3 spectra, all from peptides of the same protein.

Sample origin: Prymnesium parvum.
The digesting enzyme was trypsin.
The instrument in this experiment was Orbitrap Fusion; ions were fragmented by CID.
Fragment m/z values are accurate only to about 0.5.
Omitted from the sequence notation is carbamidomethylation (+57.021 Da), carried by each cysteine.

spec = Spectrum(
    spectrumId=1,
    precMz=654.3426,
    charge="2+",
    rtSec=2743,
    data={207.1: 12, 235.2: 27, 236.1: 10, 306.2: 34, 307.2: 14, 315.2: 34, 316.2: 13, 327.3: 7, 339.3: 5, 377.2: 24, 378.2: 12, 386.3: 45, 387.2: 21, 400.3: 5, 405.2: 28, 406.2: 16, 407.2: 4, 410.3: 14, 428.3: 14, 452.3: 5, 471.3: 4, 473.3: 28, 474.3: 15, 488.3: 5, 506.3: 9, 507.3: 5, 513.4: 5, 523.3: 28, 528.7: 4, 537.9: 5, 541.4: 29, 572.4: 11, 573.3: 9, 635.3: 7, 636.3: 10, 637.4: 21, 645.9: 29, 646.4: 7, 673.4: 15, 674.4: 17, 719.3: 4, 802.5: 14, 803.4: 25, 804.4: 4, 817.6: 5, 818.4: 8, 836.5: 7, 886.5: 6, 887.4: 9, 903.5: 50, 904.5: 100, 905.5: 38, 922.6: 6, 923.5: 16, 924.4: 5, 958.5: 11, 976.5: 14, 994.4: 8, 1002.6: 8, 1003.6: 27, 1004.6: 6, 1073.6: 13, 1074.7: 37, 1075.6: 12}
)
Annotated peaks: y3 (315.2); y4 (386.3); y5 (473.3); y6 (572.4); y7 (673.4); y8 (802.5); y9 (903.5); y9^2 (452.3); y10 (1002.6); y11 (1073.6); b2 (235.2); b3 (306.2); b4 (405.2); b5 (506.3); b6 (635.3); b9 (922.6); y9-17 (886.5); b5-18 (488.3); b7-17 (719.3); b8-18 (817.6); b9-18 (904.5); a2 (207.1); a4 (377.2); b9-18+i (905.5)
Putative IDs: {"YAAVTETVSAPAK": "secure, 99%"}

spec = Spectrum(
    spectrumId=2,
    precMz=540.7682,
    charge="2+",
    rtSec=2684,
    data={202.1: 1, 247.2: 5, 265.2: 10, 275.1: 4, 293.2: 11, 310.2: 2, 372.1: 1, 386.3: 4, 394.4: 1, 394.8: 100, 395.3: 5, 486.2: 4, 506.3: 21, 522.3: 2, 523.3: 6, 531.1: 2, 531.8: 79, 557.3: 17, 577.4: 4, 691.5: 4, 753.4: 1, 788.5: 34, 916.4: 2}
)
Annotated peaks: y2 (310.2); y4 (506.3); y5 (577.4); y6 (691.5); y7 (788.5); y7^2 (394.8); b2 (293.2); b2-18 (275.1); b3-18 (372.1); b4-18 (486.2); b5-18 (557.3); b7-18 (753.4); b8-18 (916.4); a2 (265.2); precursor-18^2 (531.8)
Putative IDs: {"EYPNAPVYK": "secure, 99%"}

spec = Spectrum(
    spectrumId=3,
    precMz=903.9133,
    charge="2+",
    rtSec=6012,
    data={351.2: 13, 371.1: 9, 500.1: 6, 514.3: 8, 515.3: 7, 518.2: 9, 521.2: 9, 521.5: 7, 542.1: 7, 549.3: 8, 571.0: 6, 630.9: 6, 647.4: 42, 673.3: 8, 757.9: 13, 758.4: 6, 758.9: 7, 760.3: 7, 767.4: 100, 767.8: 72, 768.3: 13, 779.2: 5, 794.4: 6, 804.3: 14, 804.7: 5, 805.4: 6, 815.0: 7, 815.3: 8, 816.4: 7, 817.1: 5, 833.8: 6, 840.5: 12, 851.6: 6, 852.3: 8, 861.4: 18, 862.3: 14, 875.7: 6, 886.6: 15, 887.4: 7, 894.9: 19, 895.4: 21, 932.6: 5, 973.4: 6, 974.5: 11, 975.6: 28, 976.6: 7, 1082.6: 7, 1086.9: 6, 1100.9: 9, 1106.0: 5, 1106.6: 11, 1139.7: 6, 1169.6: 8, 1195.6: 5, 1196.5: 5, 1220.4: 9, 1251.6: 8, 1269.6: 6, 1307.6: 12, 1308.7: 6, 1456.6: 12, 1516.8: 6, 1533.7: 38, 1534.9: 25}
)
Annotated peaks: y3 (351.2); y5 (521.2); y8 (861.4); y9 (975.6); y10 (1106.6); y11 (1220.4); y12 (1307.6); y14 (1533.7); y14^2 (767.4); b3 (371.1); b4 (500.1); b13 (1456.6); y14-17 (1516.8); b7-17 (815.3); b10-18 (1082.6); b11-17 (1269.6); a6 (673.3); y7 or a7 (804.3); precursor-18^2 (894.9); y9+i (976.6); y12+i (1308.7); y14+i (1534.9)
Putative IDs: {"CLPESNMNGPWGLGFK": "secure, 99%"}

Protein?
Uncharacterized protein (AB1Y20_019981, A0AB34JTT7).

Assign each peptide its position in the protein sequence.
CLPESNMNGPWGLGFK (500-515), YAAVTETVSAPAK (532-544), EYPNAPVYK (815-823).

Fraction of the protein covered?
38 of 876 residues, which is 4%.